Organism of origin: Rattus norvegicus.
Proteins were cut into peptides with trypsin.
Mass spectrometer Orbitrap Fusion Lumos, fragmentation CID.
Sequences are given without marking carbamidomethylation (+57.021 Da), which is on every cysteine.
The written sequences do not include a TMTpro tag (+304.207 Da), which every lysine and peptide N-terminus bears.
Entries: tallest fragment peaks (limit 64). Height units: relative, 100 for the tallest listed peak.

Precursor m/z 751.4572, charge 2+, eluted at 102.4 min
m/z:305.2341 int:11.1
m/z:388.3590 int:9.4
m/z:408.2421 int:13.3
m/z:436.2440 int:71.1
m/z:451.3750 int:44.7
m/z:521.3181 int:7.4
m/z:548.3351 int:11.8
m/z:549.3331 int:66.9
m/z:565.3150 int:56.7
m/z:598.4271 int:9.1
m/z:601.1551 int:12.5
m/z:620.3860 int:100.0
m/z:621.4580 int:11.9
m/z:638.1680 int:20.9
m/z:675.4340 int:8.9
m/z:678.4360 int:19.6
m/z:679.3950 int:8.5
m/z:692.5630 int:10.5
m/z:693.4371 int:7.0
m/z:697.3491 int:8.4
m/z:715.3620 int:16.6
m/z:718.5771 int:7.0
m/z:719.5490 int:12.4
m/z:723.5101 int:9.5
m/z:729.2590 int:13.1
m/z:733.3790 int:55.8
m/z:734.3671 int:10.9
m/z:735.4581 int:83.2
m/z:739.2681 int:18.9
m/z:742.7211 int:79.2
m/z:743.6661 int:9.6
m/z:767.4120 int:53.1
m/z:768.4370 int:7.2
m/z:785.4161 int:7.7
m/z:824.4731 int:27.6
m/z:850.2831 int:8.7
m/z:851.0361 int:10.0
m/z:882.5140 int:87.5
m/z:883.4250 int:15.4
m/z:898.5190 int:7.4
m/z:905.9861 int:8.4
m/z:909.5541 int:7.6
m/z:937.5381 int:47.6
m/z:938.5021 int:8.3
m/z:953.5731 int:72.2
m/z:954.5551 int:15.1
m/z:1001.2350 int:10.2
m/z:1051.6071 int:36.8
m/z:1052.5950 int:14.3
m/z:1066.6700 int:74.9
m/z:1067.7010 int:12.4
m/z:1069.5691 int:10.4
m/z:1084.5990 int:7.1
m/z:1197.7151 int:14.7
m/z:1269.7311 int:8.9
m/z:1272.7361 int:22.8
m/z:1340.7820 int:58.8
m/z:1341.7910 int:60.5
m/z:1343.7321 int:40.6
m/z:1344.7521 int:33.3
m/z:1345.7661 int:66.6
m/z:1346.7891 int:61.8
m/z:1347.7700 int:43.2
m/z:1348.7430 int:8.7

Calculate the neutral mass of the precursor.
Evaluating 2 × (m/z − 1.00728) gives 1500.900 Da.

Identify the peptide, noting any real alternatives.
MLAFGLNK (high, 99%)

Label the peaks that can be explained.
408.2421 (a1), 436.2440 (b1), 521.3181 (a2), 548.3351 (y2-NH3), 549.3331 (b2), 620.3860 (b3), 678.4360 (y3), 735.4581 (y4), 767.4120 (b4), 824.4731 (b5), 882.5140 (y5), 909.5541 (a6), 937.5381 (b6), 953.5731 (y6), 1051.6071 (b7), 1052.5950 (b7 isotope), 1066.6700 (y7)